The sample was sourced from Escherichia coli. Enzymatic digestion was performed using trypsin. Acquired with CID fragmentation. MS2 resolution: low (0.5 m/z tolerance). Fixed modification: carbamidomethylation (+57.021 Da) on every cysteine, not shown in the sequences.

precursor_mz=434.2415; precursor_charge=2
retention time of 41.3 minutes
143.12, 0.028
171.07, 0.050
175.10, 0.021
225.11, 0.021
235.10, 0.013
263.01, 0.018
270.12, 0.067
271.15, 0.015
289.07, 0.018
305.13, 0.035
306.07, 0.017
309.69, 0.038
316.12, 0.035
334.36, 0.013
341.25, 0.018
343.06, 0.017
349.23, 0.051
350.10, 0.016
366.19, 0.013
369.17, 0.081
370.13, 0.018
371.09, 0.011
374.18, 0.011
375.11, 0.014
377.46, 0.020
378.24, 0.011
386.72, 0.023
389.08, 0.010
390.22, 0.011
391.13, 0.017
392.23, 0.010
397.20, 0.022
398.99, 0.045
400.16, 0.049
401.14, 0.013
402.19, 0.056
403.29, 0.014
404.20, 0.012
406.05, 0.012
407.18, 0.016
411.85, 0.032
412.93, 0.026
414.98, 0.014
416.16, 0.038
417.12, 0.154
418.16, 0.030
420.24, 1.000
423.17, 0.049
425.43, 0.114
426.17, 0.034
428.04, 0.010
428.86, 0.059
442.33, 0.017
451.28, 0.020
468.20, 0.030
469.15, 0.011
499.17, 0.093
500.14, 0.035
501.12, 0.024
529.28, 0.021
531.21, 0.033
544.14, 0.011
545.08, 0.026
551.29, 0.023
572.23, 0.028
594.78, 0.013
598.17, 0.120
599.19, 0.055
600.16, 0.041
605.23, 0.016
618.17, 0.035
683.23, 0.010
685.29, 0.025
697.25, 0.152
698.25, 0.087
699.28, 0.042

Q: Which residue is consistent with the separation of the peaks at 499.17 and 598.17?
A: Taking the difference yields 99.00, in agreement with valine (V), residue mass 99.07.

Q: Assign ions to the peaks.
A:
y6: 697.25
y5: 598.17
precursor-18^2+: 425.43
y4: 499.17
y6 iso1: 698.25
b4: 369.17
b3: 270.12
y5 iso1: 599.19
b2: 171.07
y3: 400.16
y4 iso1: 500.14
b5: 468.20
a2: 143.12
b4 iso1: 370.13
y3 iso1: 401.14
b5 iso1: 469.15

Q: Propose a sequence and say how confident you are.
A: GLVVVHPM[Oxidation]
Certainty: fairly confident, 95%

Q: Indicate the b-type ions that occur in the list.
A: b2, b3, b4 and b5.

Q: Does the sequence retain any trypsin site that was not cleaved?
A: No.

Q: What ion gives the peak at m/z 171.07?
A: Ion: b2. m/z: 171.07. Corresponds to the first 2 residues (GL), charge 1+.

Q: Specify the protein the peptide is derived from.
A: Uncharacterized protein YibL (yibL, P0ADL0), residues 93 to 100.